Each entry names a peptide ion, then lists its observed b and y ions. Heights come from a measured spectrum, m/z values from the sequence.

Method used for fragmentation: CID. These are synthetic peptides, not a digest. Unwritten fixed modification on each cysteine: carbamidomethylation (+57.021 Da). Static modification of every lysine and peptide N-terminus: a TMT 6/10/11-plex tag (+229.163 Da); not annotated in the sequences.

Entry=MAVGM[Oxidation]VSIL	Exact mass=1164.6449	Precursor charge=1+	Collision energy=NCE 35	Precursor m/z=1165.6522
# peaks
361.211(50) (b1)
432.248(130) (b2)
531.316(290) (b3)
588.338(140) (b4)
734.412(30) (y7)
735.373(300) (b5)
805.449(30) (y8)
834.442(510) (b6)
921.474(500) (b7)
1034.558(1000) (b8)

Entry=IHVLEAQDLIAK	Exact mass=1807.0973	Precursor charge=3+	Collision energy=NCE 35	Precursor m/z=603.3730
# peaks
376.276(340) (y1)
411.258(20) (b5^2)
446.776(40) (b6^2)
447.313(730) (y2)
458.787(10) (y6^2)
510.806(90) (b7^2)
558.827(10) (y8^2)
560.397(340) (y3)
568.319(500) (b8^2)
579.382(10) (b3)
624.861(850) (b9^2)
673.481(90) (y4)
681.403(1000) (b10^2)
716.922(490) (b11^2)
788.508(50) (y5)
821.508(20) (b5)

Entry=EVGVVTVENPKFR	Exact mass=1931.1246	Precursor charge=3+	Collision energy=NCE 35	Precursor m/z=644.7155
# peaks
340.226(16) (y3^2)
359.213(188) (b1)
388.753(141) (y4^2)
445.774(1000) (y5^2)
458.281(125) (b2)
510.295(109) (y6^2)
515.303(109) (b3)
559.830(453) (y7^2)
610.353(109) (y8^2)
614.371(438) (b4)
659.888(109) (y9^2)
679.445(31) (y3)
709.422(47) (y10^2)
713.440(234) (b5)
737.933(281) (y11^2)
776.498(141) (y4)
787.467(656) (y12^2)
805.980(141) (b11^2)
814.487(188) (b6)
879.514(328) (b12^2)
890.541(406) (y5)
913.556(47) (b7)
1019.584(94) (y6)
1042.598(266) (b8)
1156.641(47) (b9)
1219.700(78) (y8)
1318.768(31) (y9)

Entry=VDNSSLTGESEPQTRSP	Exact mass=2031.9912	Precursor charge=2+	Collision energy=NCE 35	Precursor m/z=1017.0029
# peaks
329.239(50) (b1)
444.266(480) (b2)
460.251(20) (y4)
558.308(90) (b3)
588.310(100) (y5)
645.341(100) (b4)
651.320(10) (y12^2)
685.363(1000) (y6)
732.373(140) (b5)
814.405(80) (y7)
845.457(180) (b6)
901.437(520) (y8)
915.955(500) (b15^2)
946.504(220) (b7)
959.471(630) (b16^2)
1030.480(30) (y9)
1087.501(220) (y10)
1132.568(390) (b9)
1188.549(220) (y11)
1219.600(120) (b10)
1301.633(80) (y12)
1348.643(740) (b11)
1388.665(90) (y13)
1445.696(10) (b12)
1475.697(90) (y14)
1573.754(80) (b13)
1589.740(440) (y15)
1674.802(20) (b14)
1704.767(150) (y16)

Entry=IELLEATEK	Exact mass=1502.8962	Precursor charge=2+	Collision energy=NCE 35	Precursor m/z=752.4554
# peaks
343.254(410) (b1)
376.276(990) (y1)
472.297(890) (b2)
505.318(330) (y2)
516.811(10) (y7^2)
581.332(180) (y8^2)
585.381(810) (b3)
606.366(620) (y3)
677.403(990) (y4)
698.465(740) (b4)
806.446(740) (y5)
827.508(1000) (b5)
898.545(460) (b6)
919.530(770) (y6)
999.592(220) (b7)
1032.614(690) (y7)
1128.635(430) (b8)
1161.656(710) (y8)

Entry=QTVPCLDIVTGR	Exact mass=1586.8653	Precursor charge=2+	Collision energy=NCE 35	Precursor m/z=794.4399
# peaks
330.687(70) (y6^2)
333.188(20) (y3)
358.229(210) (b1)
432.257(30) (y4)
459.276(330) (b2)
515.771(20) (y9^2)
545.341(780) (y5)
558.345(580) (b3)
565.305(10) (y10^2)
655.398(50) (b4)
660.367(40) (y6)
773.452(80) (y7)
815.428(30) (b5)
928.512(40) (b6)
933.482(40) (y8)
1030.535(1000) (y9)
1043.539(570) (b7)
1129.603(190) (y10)
1156.623(80) (b8)
1230.651(280) (y11)
1255.692(60) (b9)
1356.740(10) (b10)
1413.761(50) (b11)

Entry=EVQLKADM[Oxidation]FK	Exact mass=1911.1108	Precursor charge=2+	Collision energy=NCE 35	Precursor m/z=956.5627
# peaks
359.213(70) (b1)
376.276(110) (y1)
428.725(20) (y5^2)
458.281(100) (b2)
523.344(60) (y2)
528.845(10) (b5^2)
586.340(110) (b3)
607.354(100) (y6^2)
621.877(180) (b7^2)
663.896(20) (y7^2)
670.380(510) (y3)
699.424(80) (b4)
727.926(40) (y8^2)
768.928(50) (b9^2)
777.460(330) (y9^2)
785.406(100) (y4)
856.444(110) (y5)
1056.682(260) (b5)
1127.719(120) (b6)
1213.702(50) (y6)
1242.746(1000) (b7)
1326.786(60) (y7)
1389.781(30) (b8)
1454.844(40) (y8)
1536.850(60) (b9)
1553.913(60) (y9)

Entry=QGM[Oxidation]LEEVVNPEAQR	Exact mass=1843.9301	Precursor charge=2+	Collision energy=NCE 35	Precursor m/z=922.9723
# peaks
374.215(500) (y3)
600.310(1000) (y5)
714.353(1000) (y6)
813.421(500) (y7)
1041.532(1000) (y9)
1131.592(500) (b8)
1245.635(1000) (b9)